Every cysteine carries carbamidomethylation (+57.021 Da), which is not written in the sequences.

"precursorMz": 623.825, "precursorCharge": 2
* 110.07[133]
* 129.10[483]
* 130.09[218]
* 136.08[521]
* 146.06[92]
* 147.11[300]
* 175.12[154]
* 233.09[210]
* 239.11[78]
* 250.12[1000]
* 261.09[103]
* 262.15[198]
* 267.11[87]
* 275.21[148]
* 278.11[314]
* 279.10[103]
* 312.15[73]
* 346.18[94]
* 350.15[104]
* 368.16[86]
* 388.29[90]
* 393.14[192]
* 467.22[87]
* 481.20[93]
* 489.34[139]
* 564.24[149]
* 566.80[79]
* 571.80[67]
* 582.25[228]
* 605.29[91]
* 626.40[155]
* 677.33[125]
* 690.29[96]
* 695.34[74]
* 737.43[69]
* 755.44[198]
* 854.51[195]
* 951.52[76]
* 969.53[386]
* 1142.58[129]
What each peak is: 250.12 (a2) | 136.08 (immonium Y) | 129.10 (y1-H2O) | 969.53 (y8) | 278.11 (b2) | 147.11 (y1) | 130.09 (y1-NH3) | 755.44 (y6) | 854.51 (y7) | 393.14 (b3) | 626.40 (y5) | 275.21 (y2) | 489.34 (y4) | 110.07 (immonium H) | 350.15 (int(EHT-H2O)) | 261.09 (b2-NH3) | 279.10 (int(YD)) | 481.20 (int(DVEH)) | 388.29 (y3) | 267.11 (int(EH)) | 467.22 (int(VEHT)) | 368.16 (int(EHT)) | 566.80 (y9^2) | 239.11 (int(HT)) | 951.52 (y8-H2O) | 737.43 (y6-H2O)
Match: NYDVEHTIKK (confidence 99%)
Monoisotopic mass: 1245.6354 Da
Matched intensity: 75%
Taxon: Homo sapiens
Precursor neutral mass: 1245.635 Da
Residues whose order the peaks leave open: none

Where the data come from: Organism: Homo sapiens. Experimental condition: clinical group: histologically normal; time: adult; material: B cells; extract: SDS-PAGE gel protein fractionation; method: gel fractionation, LTQ Orbitrap Elite; fraction: 24. The fragmentation method was HCD.